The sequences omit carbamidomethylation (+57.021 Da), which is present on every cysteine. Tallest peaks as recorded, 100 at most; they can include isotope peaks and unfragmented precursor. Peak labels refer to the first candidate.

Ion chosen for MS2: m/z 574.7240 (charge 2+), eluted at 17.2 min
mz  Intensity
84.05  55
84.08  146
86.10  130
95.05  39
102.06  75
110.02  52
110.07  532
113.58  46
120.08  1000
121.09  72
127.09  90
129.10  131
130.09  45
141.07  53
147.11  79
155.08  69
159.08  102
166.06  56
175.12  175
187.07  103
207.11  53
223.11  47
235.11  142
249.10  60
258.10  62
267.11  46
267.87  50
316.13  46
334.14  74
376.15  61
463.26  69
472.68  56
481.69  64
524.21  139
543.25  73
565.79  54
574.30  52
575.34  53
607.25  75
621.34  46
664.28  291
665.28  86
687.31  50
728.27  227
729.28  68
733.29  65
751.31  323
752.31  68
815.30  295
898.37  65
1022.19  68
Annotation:
- y1, 175.12
- y4, 524.21
- y6, 728.27
- y7, 815.30
- y8++, 481.69
- b2, 187.07
- b3, 334.14
- y5-CH4SO, 607.25
- y6-CH4SO, 664.28
- y7-CH4SO, 751.31
- y8-CH4SO, 898.37
- y8-H2O++, 472.68
- b3-H2O, 316.13
- a2, 159.08
- immonium F, 120.08
- immonium F 13C, 121.09
- y6-CH4SO 13C, 665.28
- y6 13C, 729.28
- y7-CH4SO 13C, 752.31
Putative peptide: ADFSGM(ox)SM(ox)DR (confident)
Molecular formula: C44H69N13O19S2
Precursor error: +5.3 ppm
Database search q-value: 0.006

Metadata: In terms of species, the sample is from Equus caballus. Sample conditions: material: airway mucus from bronchoalveolar lavage fluid; extract: Alcian Blue precipitated mucus pellet, FASP tryptic digest. Proteins were digested with trypsin. Instrument and fragmentation method: Q Exactive HF, HCD.